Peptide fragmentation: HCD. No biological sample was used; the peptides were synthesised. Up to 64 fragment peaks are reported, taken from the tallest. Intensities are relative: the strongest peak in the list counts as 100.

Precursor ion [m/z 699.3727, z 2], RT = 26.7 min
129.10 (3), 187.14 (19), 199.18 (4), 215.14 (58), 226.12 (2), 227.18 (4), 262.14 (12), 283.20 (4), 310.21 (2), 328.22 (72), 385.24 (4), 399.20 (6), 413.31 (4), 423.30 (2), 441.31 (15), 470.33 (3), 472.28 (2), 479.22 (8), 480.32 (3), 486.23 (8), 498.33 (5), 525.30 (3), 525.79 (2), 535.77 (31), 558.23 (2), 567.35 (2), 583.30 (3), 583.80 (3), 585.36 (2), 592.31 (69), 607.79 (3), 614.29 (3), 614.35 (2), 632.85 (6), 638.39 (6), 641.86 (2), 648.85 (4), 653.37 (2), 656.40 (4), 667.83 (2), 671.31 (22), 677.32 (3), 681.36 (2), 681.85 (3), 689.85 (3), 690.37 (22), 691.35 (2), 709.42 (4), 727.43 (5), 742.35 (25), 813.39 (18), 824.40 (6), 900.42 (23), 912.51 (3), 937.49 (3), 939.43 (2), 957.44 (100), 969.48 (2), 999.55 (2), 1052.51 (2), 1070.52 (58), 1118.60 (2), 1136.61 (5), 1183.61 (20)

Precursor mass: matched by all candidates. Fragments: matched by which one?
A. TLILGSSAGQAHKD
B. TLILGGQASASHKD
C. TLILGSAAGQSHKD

C.

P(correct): 0.99
Labelled peaks: y2 (262.14); y3 (399.20); y4 (486.23); y5 (614.29); y6 (671.31); y7 (742.35); y8 (813.39); y9 (900.42); y10 (957.44); y10++ (479.22); y11 (1070.52); y11++ (535.77); y12 (1183.61); y12++ (592.31); y13++ (648.85); b2 (215.14); b3 (328.22); b4 (441.31); b5 (498.33); b6 (585.36); b7 (656.40); b8 (727.43); b10 (912.51); b11 (999.55); b12 (1136.61); b13++ (632.85); y10-H2O (939.43); y11-H2O (1052.51); y12-H2O++ (583.30); y12-NH3++ (583.80); b3-H2O (310.21); b4-H2O (423.30); b5-H2O (480.32); b6-H2O (567.35); b7-H2O (638.39); b8-H2O (709.42); b12-H2O (1118.60); a2 (187.14); a4 (413.31); a5 (470.33); precursor-H2O++ (690.37); int. LI-CO (199.18); int. LI (227.18)